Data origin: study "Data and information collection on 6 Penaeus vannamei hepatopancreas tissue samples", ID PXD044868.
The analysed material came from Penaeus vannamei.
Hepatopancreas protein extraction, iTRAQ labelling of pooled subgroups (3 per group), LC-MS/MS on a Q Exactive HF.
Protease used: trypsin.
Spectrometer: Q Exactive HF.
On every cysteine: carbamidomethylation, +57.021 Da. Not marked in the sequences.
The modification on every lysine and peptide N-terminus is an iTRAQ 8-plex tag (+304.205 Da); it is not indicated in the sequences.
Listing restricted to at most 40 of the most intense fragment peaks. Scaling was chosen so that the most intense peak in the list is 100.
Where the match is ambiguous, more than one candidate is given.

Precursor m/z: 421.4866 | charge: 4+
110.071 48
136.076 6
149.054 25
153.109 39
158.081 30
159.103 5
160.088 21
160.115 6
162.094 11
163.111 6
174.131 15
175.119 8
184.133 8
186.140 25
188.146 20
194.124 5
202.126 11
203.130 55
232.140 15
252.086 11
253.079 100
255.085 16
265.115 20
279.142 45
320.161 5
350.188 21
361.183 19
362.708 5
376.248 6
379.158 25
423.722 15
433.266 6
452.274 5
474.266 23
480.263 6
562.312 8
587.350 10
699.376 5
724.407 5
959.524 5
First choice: AGEHFLHLLEGR, probability 99%
Formula: C69[13C]7H119N22[15N]O20
Mass error: -2.0 ppm
Share of listed intensity explained: 28%
Bonds covered: 11 of 11
From protein: Putative caprin-1-like isoform X2 (C7M84_000474, A0A423TWD5)
Residues: 179-190
Marked peaks: y1 175.119; y2 232.140; y3 361.183; y4 474.266; y5 587.350; y6 724.407; y6^2 362.708; b1 376.248; b2 433.266; b3 562.312; b4 699.376; b4^2 350.188; b5^2 423.722; b6 959.524; b6^2 480.263; Imm-H 110.071